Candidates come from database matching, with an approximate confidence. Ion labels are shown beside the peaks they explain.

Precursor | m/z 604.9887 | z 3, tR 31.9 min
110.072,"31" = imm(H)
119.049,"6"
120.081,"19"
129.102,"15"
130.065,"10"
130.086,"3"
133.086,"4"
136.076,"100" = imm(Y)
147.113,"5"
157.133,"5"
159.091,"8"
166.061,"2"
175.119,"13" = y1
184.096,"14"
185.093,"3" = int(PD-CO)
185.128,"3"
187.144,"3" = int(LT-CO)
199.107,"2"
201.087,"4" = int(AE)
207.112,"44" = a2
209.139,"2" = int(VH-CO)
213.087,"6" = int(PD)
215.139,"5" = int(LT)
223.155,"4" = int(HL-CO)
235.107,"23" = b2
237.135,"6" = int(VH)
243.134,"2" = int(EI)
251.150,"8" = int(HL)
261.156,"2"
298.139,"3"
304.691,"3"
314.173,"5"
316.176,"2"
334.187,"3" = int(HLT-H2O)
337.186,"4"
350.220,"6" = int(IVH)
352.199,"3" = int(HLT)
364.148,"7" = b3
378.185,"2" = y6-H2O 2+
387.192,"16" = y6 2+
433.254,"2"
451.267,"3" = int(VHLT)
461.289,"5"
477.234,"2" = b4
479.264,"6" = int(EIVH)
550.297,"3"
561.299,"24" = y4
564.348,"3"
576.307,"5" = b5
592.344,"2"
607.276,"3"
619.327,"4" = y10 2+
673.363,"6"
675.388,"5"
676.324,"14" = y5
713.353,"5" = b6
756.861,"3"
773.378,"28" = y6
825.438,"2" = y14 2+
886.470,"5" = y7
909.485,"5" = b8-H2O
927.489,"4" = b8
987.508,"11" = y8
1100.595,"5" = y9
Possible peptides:
1. YAEIVHLTLPDGTK[+100.0160]R (99%)
PTMs: succinylation on K14; Explained intensity: 74%; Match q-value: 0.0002; Protein's organism: Mus musculus; Precursor neutral mass: 1811.944 Da; Order not fixed by the main ion series: G12-K14

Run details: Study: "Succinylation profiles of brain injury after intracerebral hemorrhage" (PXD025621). The sample was prepared from Mus musculus. The study asks how lysine succinylation of brain proteins changes after intracerebral hemorrhage in mice. Hemorrhage was induced by collagenase injection into the left striatum, with saline-injected sham controls. Brain tissue was taken 3 days later for label-free quantitative succinylproteomics, with three biological replicates per group. Brain tissue lysed in urea buffer with nicotinamide and trichostatin A, trypsin-digested, succinyllysine peptides enriched with antibody beads, C18 ZipTip desalting; EASY-nLC 1200 reverse-phase gradient, Q Exactive HF(-X) data-dependent HCD, label-free quantification. The sample: strain: C57BL/6; material: brain tissue; treatment: sham (saline injection); time: 3 days after surgery; extract: succinyllysine-enriched peptides. The peptides result from digestion with trypsin. The instrument in this experiment was Q Exactive HF; ions were fragmented by HCD.